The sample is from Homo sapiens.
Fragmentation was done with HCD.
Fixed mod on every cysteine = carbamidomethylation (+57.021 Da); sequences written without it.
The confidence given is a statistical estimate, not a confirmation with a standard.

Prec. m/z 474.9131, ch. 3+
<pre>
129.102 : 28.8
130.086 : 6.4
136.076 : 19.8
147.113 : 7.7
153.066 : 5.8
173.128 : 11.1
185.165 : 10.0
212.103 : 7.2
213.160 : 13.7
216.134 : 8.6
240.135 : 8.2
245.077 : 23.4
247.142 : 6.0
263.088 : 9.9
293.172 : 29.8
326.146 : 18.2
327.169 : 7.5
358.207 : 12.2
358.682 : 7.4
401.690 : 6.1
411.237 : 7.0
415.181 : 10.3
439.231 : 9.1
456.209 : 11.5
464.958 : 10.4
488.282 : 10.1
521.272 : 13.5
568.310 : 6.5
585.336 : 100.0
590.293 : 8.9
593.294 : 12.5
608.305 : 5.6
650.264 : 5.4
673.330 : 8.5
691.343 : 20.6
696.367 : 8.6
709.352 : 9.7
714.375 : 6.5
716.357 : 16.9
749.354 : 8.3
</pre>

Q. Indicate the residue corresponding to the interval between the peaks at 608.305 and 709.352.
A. The step is 101.047; threonine (T) has residue mass 101.048 and matches it.

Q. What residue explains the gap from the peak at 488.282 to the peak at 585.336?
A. The interval measures 97.054 and matches proline (P), residue mass 97.053.

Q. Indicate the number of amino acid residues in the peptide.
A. Its length is 12 residues.

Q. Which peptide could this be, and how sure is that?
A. KQTYSTEPNNLK
Confidence: secure

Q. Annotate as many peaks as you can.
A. 585.336 y5; 293.172 y5^2; 129.102 y1-18; 691.343 b6-18; 136.076 imm(Y); 326.146 int(PNN); 521.272 b4; 358.207 b3; 415.181 int(STEP); 488.282 y4; 709.352 b6; 439.231 int(PNNL); 590.293 b5-18; 696.367 y6-18; 240.135 b2-17; 147.113 y1; 212.103 int(PN); 568.310 y5-17; 714.375 y6; 130.086 y1-17; 608.305 b5

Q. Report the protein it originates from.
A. Large ribosomal subunit protein eL28 (RPL28, P46779), residues 22 to 33.

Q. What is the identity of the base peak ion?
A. You are looking at y5 at m/z 585.336, which corresponds to the last 5 residues (PNNLK), charge 1+.